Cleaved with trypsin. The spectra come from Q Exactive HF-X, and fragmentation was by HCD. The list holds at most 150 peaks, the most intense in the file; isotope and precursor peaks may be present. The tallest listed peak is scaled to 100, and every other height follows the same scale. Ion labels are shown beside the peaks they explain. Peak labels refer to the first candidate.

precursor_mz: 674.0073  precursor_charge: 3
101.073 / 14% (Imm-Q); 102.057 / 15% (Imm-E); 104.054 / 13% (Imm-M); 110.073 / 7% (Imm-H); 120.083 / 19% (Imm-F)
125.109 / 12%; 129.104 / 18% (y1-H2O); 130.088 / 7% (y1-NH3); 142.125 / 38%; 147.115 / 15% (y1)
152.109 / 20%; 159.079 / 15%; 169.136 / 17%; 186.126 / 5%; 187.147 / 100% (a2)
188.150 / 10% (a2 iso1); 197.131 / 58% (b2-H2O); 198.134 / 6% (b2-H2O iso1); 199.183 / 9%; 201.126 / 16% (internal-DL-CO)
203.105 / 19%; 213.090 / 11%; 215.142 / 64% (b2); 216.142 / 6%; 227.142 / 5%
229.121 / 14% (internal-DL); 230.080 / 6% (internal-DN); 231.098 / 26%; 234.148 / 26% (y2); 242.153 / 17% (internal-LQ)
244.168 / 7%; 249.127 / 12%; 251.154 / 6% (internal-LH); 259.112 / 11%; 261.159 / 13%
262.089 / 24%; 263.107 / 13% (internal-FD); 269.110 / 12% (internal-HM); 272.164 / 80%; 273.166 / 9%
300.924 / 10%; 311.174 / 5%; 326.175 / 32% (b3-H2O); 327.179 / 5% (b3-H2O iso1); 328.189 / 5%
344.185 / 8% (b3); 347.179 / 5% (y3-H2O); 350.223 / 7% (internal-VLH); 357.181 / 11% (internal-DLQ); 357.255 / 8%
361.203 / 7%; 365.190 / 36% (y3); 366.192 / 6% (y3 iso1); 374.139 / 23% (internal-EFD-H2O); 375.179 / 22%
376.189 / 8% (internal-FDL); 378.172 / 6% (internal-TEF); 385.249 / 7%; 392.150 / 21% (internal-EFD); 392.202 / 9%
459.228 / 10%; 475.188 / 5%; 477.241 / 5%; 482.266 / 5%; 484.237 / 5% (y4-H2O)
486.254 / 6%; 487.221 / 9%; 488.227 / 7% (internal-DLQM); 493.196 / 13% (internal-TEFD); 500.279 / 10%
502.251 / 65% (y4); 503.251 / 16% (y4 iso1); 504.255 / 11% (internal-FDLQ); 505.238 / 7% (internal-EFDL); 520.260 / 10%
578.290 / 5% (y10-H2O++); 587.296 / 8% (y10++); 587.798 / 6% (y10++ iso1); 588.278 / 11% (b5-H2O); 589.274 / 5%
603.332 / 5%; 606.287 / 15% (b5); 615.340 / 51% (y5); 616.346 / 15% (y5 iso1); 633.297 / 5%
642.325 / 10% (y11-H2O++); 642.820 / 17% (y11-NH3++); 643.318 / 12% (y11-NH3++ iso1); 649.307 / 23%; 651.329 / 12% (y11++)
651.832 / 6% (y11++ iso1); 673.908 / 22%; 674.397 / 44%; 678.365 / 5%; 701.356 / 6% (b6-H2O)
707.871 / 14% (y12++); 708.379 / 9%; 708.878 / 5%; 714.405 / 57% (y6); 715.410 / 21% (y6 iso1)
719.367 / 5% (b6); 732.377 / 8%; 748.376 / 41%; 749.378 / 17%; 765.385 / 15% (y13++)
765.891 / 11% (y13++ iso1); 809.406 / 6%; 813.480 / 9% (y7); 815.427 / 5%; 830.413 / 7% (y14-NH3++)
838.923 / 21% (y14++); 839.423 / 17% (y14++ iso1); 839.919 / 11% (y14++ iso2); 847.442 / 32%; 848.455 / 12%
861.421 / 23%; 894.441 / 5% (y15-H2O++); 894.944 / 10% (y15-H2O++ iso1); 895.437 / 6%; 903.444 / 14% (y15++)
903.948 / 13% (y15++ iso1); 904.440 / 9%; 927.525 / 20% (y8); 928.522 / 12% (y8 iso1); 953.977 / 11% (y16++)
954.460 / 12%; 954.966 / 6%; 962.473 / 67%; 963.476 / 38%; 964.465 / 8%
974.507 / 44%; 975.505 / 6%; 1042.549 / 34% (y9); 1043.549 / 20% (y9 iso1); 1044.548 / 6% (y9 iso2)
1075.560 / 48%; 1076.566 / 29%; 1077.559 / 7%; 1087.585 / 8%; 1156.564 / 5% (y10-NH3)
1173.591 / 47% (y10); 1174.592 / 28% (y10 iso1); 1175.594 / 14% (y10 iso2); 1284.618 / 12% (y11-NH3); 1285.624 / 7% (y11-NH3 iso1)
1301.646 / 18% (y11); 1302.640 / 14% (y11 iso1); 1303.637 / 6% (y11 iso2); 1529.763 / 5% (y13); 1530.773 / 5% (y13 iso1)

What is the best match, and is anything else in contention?
LTEFDLQMDNVVLHMSK, 99%
Likely also present: TGIIDVVEQMGGK, charge 2, m/z 673.86; its peaks: 159.079 b2, 261.159 y3, 272.164 b3, 385.249 b4, 392.202 y4, 500.279 b5, 520.260 y5, 649.307 y6, 748.376 y7, 847.442 y8, 962.473 y9, 1075.560 y10